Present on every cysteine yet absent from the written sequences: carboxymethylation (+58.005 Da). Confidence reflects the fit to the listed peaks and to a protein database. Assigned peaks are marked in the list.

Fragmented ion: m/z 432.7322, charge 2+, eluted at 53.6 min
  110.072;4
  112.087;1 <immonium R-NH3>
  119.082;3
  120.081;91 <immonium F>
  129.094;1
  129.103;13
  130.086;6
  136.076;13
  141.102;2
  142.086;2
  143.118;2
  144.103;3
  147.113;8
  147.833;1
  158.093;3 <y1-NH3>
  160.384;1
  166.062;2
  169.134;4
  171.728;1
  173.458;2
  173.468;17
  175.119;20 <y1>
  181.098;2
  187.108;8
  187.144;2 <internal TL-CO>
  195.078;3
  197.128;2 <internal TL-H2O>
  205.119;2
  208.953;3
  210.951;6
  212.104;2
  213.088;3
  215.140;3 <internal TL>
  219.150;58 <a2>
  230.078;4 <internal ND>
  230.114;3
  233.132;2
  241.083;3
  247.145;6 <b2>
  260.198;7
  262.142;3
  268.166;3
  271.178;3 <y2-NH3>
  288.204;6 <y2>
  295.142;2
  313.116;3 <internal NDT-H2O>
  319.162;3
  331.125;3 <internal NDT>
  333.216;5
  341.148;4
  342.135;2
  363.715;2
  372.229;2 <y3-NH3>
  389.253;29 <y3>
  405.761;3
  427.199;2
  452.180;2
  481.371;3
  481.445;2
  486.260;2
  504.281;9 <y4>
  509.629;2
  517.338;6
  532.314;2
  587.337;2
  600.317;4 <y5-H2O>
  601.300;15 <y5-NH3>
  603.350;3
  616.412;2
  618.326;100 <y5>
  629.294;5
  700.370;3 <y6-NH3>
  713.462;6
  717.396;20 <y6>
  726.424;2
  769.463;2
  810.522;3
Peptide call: FVNDTLR
Assignment confidence: 99%
Mods: none
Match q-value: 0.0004
Taxon: Homo sapiens
Order not fixed by the main ion series: none

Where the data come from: The sample analysed here came from Homo sapiens. Proteolysis: trypsin. The instrument in this experiment was Orbitrap Fusion.